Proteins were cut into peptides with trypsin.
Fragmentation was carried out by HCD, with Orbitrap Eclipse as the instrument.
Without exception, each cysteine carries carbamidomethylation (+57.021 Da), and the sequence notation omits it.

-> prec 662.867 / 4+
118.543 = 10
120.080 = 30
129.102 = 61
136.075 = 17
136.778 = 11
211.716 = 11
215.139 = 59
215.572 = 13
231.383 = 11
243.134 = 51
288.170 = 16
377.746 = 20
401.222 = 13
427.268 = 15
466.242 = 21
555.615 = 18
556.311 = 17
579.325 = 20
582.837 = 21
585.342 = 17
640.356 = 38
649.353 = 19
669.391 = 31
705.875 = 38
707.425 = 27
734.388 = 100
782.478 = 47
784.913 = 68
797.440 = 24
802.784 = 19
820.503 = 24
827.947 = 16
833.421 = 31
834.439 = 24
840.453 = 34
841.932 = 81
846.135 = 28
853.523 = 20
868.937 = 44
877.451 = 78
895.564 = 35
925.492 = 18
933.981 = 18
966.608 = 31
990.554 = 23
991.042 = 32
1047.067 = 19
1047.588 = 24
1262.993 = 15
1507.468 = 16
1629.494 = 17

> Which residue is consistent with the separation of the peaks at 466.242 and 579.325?
The distance between the peaks is 113.083, which fits the residue mass of leucine or isoleucine (L/I), 113.084.

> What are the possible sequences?
IENAKILIANTGMDTDKIKIFGSR - 0.99

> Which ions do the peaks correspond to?
120.080: immonium F, 215.139: a2, 243.134: b2, 427.268: int. NAKI, 466.242: y4, 556.311: b5, 579.325: y5, 582.837: y10^2, 640.356: y11^2, 669.391: b6, 705.875: y12^2, 707.425: y6, 734.388: y13^2, 782.478: b7, 784.913: y14^2, 802.784: y22^3, 820.503: y7, 833.421: y15-NH3^2, 841.932: y15^2, 868.937: y16-NH3^2, 877.451: y16^2, 895.564: b8, 925.492: y17-NH3^2, 933.981: y17^2, 966.608: b9, 1047.067: y19^2